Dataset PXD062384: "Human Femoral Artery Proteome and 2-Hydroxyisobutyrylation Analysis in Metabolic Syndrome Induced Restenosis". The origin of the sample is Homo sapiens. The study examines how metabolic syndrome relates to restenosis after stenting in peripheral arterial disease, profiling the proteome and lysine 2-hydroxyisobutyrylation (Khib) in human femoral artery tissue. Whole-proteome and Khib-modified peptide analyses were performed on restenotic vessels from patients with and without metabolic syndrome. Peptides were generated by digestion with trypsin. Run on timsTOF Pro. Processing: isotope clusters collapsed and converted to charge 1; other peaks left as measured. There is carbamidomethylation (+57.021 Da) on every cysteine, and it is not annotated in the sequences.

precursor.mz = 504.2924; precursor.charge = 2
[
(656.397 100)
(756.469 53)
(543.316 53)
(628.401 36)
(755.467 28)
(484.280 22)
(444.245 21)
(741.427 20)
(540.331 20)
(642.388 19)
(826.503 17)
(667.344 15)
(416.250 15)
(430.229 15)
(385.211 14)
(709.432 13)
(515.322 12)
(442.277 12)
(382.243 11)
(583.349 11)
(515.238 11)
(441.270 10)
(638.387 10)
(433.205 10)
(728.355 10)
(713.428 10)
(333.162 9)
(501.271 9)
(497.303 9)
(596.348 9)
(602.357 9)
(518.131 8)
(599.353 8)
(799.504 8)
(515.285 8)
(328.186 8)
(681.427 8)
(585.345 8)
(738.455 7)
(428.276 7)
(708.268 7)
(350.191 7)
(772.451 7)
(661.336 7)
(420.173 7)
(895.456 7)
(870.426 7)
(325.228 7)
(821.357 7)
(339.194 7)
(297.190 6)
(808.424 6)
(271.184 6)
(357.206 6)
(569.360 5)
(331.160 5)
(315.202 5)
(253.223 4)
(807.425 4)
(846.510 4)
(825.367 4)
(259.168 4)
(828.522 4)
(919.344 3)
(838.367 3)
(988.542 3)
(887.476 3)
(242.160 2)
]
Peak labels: [(331.160, "b3 +SKD"), (444.245, "b4 +I"), (543.316, "b5 +V"), (656.397, "b6 +L"), (755.467, "b7 +V"), (826.503, "b8 +A"), (638.387, "b6-H2O"), (416.250, "a4"), (515.322, "a5"), (628.401, "a6"), (328.186, "int(DIV)"), (441.270, "int(DIVL)")]
Putative IDs: {"SKDIVLVAY": "98%"}
Mods: none
Calculated mass: 1006.5699 Da
Mass error: +0.3 ppm
Intensity explained: 38%
Backbone bonds with an ion: 6 of 8
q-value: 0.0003
Precursor neutral mass: 1006.570 Da
Cleavage: one end was not made by the enzyme
Order not fixed by the main ion series: S1-D3